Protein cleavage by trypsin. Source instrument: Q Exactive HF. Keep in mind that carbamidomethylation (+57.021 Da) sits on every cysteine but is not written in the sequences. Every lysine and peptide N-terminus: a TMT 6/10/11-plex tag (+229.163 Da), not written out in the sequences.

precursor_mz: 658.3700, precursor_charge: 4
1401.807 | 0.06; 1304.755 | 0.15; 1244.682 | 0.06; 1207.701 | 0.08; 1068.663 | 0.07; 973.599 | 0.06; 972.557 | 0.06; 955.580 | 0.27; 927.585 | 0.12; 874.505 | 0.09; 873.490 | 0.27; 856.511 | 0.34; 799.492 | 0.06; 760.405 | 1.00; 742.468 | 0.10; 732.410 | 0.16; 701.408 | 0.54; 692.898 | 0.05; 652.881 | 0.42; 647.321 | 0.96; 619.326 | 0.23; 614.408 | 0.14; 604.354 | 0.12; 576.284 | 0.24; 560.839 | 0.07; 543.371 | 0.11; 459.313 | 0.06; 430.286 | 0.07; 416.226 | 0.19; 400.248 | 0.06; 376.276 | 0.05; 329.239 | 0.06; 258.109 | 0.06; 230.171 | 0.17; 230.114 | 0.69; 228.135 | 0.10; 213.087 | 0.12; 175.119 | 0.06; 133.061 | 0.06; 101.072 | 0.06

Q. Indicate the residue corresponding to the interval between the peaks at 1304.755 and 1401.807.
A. It works out to 97.052, which fits proline (P) (residue mass 97.053).

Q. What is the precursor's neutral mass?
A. 2629.451 Da, from (m/z − 1.00728) × 4.

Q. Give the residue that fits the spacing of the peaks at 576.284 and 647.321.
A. A gap of 71.037 fits alanine (A), residue mass 71.037.

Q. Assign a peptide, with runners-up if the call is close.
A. DSSGALIVQEPPSFVTKPGSR (0.99)

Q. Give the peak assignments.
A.
| m/z | ion |
|---|---|
| 760.405 | b6+ |
| 647.321 | b5+ |
| 230.114 | int(QE-CO) |
| 701.408 | y11++ |
| 652.881 | y10++ |
| 873.490 | b7+ |
| 576.284 | b4+ |
| 619.326 | a5+ |
| 416.226 | y4+ |
| 230.171 | whole tag |
| 732.410 | a6+ |
| 1304.755 | y10+ |
| 604.354 | y9++ |
| 228.135 | int(VQ) |
| 1207.701 | y9+ |
| 560.839 | y8++ |
| 258.109 | int(QE) |
| 1401.807 | y11+ |
| 459.313 | int(TK) |
| 973.599 | y7+ |
| 101.072 | imm. Q |
| 175.119 | y1+ |
| 972.557 | b8+ |
| 692.898 | y11-NH3++ |

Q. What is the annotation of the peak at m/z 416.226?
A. The peak at m/z 416.226 is assigned to y4+, which represents the last 4 residues (PGSR), charge 1+.

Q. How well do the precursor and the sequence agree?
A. Theory gives m/z 658.3693; the error is then +1.1 ppm.

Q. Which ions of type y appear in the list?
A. y1, y4, y7, y8, y9, y10 and y11.

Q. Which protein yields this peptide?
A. Titin (Ttn, A2ASS6), residues 5083 to 5103.